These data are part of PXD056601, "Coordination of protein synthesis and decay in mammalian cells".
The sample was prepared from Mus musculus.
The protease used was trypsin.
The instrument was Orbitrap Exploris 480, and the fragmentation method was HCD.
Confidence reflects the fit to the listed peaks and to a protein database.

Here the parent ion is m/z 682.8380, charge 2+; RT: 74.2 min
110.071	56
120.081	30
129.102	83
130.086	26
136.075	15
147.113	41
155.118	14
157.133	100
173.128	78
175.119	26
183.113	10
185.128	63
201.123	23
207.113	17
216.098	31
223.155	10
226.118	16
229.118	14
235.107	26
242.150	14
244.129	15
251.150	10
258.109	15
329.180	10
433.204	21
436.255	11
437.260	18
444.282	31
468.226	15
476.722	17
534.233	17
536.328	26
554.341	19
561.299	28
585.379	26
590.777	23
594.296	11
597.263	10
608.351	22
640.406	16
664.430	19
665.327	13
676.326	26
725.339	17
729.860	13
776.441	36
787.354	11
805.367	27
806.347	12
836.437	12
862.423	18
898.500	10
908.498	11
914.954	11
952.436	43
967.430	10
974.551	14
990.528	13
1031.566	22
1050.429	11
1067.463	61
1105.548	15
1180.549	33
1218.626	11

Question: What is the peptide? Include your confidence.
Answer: ALLDFEDKNGDK 0.99

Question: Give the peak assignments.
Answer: y1 (147.113), y4 (433.204), y5 (561.299), y6 (676.326), y7 (805.367), y8 (952.436), y8 2+ (476.722), y9 (1067.463), y9 2+ (534.233), y10 (1180.549), y10 2+ (590.777), b2 (185.128), y1-H2O (129.102), y1-NH3 (130.086), y2-H2O (244.129), y7-H2O (787.354), y9-NH3 (1050.429), a2 (157.133), immonium F (120.081)
Another precursor seems to contribute: SQLQHMPVPSIK, charge 2, m/z 682.87; its peaks: b2 (216.098), b3 (329.180), y4 (444.282), b5 (594.296), y6 (640.406), b6 (725.339), y8 (908.498), b10 (1105.548), b11 (1218.626)